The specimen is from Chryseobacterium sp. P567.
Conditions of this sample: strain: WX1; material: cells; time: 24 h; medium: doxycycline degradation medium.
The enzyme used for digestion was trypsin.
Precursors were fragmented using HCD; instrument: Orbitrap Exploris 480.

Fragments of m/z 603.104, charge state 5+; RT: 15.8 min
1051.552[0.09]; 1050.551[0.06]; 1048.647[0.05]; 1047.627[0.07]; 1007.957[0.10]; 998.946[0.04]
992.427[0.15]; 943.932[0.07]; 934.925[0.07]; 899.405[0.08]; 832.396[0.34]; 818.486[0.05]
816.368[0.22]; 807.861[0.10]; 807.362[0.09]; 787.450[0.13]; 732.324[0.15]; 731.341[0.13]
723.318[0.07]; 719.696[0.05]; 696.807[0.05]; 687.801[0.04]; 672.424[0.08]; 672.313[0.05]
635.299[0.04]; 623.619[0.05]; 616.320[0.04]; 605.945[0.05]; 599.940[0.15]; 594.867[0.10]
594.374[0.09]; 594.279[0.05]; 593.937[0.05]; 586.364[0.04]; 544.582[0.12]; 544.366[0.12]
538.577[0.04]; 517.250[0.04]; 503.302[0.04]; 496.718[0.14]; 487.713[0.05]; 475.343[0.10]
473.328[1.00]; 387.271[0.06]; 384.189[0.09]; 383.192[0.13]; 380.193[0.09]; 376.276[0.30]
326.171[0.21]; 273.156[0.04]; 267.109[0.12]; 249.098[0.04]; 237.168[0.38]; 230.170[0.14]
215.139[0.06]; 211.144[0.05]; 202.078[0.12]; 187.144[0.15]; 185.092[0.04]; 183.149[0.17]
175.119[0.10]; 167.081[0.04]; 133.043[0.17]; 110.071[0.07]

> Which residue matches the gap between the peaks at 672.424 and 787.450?
With a residue mass of 115.027, aspartate (D) matches the gap of 115.026.

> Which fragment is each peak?
y2 at 473.328 | y2 2+ at 237.168 | y1 at 376.276 | b15 2+ at 816.368 | internal PLD at 326.171 | internal PL-CO at 183.149 | b13 2+ at 732.324 | tag ion at 230.170 | internal PLDG at 383.192 | y6 at 787.450 | b2 at 267.109 | y3 at 544.366 | b15 3+ at 544.582 | b19 2+ at 1007.957 | b15-NH3 2+ at 807.861 | b3 at 380.193 | b15-H2O 2+ at 807.362 | internal PSAQ at 384.189 | y5 at 672.424 | b8-H2O at 899.405 | b13-H2O 2+ at 723.318 | b18 2+ at 943.932 | imm(H) at 110.071 | b18-H2O 2+ at 934.925 | internal PL at 211.144 | b12 2+ at 696.807 | b17 3+ at 605.945 | b19 3+ at 672.313 | b12-H2O 2+ at 687.801 | b5 at 616.320 | internal PS-H2O at 167.081 | b2-H2O at 249.098 | internal PS at 185.092 | b19-H2O 2+ at 998.946 | b4 at 517.250

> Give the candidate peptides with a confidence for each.
EHIHVEGDNHSHAPAPSAQPLDGAAPK[TMT6plex]
Probability correct: 99%

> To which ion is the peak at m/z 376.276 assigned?
The ion observed at m/z 376.276 is y1. It represents the last residue (K), charge 1+.